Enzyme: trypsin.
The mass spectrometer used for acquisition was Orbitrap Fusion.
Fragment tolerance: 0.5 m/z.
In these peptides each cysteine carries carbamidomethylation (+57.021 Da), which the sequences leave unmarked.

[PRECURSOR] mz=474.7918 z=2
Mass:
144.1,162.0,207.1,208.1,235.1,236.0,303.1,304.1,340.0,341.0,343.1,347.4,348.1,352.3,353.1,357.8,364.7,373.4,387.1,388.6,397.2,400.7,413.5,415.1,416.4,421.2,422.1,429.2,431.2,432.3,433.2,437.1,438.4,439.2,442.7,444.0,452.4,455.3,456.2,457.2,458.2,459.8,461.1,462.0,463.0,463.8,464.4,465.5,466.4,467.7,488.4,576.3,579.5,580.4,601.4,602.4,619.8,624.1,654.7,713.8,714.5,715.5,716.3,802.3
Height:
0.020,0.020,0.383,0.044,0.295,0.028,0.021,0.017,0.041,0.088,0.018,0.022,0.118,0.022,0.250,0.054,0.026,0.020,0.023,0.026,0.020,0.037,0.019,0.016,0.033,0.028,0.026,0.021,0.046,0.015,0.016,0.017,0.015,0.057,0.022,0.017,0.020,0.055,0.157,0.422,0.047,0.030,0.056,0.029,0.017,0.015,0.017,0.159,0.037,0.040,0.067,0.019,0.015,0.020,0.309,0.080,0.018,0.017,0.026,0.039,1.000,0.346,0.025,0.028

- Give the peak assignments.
  m/z 373.4: y3 +LIK
m/z 488.4: y4 +D
m/z 601.4: y5 +I
m/z 714.5: y6 +I
m/z 357.8: y6^2+
m/z 431.2: y7^2+ +F
m/z 235.1: b2 +SF
m/z 348.1: b3 +I
m/z 576.3: b5 +ID
m/z 207.1: a2
m/z 465.5: parent-18^2+
m/z 602.4: y5 iso1
m/z 715.5: y6 iso1

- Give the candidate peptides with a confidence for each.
  - SFIIDLIK (almost certain, 99%)

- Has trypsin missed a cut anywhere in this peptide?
  Count: 0.

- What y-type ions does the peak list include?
  y3, y4, y5, y6 and y7.